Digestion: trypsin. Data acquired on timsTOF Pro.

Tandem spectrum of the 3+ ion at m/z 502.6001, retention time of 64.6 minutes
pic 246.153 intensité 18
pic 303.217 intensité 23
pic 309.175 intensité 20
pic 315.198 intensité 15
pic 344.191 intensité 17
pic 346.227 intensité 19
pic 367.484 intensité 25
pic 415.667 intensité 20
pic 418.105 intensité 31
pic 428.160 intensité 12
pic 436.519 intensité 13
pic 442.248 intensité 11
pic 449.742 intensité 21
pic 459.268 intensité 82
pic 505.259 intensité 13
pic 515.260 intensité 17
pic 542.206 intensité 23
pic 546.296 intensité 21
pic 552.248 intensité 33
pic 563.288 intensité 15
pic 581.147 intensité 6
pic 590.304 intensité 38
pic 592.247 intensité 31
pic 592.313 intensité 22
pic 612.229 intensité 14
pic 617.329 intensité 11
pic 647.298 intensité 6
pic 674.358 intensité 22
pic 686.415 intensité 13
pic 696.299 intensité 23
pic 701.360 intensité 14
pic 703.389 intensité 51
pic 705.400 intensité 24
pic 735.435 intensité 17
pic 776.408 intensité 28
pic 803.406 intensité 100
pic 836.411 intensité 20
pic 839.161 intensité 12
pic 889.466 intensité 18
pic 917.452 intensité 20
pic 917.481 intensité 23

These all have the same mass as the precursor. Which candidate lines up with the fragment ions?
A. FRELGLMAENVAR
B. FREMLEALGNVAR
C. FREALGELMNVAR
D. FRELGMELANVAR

C, FREALGELMNVAR. How many b and y ions match? 3 for A, 2 for B, 9 for C and 3 for D.

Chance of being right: 99%
Ions assigned: 246.153 is y2 +AR, 459.268 is y4 +NV, 590.304 is y5 +M, 703.389 is y6 +L, 889.466 is y8 +GE, 617.329 is b5, 309.175 is b5++, 674.358 is b6 +G, 803.406 is b7 +E, 442.248 is y4-NH3, 449.742 is b8-H2O++, 515.260 is b9-H2O++